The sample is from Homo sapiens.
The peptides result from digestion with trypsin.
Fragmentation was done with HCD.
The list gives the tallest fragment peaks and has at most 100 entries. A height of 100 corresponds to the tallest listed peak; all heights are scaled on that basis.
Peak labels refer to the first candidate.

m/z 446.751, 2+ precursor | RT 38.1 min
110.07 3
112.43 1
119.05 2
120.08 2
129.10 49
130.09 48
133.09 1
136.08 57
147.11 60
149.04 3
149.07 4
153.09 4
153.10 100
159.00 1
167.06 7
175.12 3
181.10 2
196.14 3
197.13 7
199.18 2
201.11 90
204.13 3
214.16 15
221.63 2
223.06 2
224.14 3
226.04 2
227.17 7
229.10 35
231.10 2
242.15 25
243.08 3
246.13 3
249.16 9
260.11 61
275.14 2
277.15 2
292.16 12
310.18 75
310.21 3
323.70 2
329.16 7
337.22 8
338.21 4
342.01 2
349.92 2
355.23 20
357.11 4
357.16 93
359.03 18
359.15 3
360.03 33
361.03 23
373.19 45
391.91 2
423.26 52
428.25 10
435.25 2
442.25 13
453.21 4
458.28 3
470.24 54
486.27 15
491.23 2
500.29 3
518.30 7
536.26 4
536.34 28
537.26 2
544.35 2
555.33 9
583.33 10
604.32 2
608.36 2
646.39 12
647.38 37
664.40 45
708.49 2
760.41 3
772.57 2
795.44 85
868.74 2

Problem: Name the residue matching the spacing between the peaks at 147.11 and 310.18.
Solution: The residue mass of tyrosine (Y) is 163.06, which matches the gap of 163.07.

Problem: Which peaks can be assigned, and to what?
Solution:
y1 147.11
y2 310.18
y3 423.26
y4 536.34
y5 664.40
y6 795.44
b2 229.10
b3 357.16
b4 470.24
b5 583.33
y1-H2O 129.10
y1-NH3 130.09
y2-H2O 292.16
y5-NH3 647.38
b4-NH3 453.21
a2 201.11
a3 329.16
a4 442.25
a5 555.33
IL-CO internal 199.18
QI-CO internal 214.16
IL internal 227.17
QI internal 242.15
LY-CO internal 249.16
MQ internal 260.11
LY internal 277.15
QIL internal 355.23
MQI internal 373.19
MQIL internal 486.27
QILY internal 518.30
Imm-Y 136.08

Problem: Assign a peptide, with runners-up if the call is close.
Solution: PMQILYK
Posterior probability: 99%
Lower-ranked matches: none close

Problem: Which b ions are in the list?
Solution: b2, b3, b4 and b5.

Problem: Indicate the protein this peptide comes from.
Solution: CCR4-NOT transcription complex subunit 1 (CNOT1, A5YKK6), residues 2087 to 2093.

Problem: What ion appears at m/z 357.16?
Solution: Peak at m/z 357.16, assigned b3: the first 3 residues (PMQ), charge 1+.